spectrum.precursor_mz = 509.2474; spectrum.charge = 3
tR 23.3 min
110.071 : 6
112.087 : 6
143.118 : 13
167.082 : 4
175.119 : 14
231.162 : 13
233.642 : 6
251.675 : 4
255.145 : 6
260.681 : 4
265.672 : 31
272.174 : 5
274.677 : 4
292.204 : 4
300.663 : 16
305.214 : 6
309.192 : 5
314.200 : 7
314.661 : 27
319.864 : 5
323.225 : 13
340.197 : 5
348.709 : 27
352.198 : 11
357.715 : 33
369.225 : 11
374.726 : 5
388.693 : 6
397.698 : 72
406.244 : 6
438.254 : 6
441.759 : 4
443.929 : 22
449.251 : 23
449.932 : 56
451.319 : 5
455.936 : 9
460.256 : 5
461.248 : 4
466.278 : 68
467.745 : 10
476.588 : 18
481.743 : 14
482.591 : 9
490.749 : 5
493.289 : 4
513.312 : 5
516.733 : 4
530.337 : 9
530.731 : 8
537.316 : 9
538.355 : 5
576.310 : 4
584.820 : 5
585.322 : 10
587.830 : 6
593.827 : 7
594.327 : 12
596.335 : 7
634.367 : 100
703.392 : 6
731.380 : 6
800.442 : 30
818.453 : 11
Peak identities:
112.087  imm. R-NH3
175.119  y1
231.162  b1²⁺
233.642  y4²⁺
255.145  y2-NH3
265.672  b2-H3PO4²⁺
272.174  y2
305.214  whole tag
314.200  b3-H3PO4²⁺
314.661  b2²⁺
352.198  y3-NH3
369.225  y3
397.698  b4-H3PO4²⁺
449.251  y4-NH3
460.256  internal PAPPP
466.278  y4
476.588  precursor-H3PO4³⁺
481.743  b6-H3PO4²⁺
530.337  b2-H3PO4
530.731  b6²⁺
537.316  y5
634.367  y6
703.392  y7-H3PO4
800.442  y8-H3PO4
Candidate sequences:
#1 (+304.21)-RS(+79.97)PS(+79.97)PAPPPR | 99%
Modifications: a TMTpro tag on the N-terminus, phosphorylation on S2 and phosphorylation on S4
Theoretical neutral mass: 1524.7176 Da
Precursor error: +1.8 ppm
Backbone bonds with an ion: 8 of 9
Organism: Homo sapiens

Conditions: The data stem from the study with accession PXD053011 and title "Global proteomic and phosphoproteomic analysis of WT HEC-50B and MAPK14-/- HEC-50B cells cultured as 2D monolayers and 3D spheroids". Sample: Homo sapiens. Experimental condition: strain: HEC-50B; material: cells; time: 12 days culture; extract: phosphopeptides (Fe-NTA enrichment); mixed conditions: wild type and MAPK14 knockout, 2D monolayer and 3D spheroid; fraction: 3. Digestion of the proteins employed trypsin. MS/MS on Orbitrap Exploris 480, fragmentation by HCD.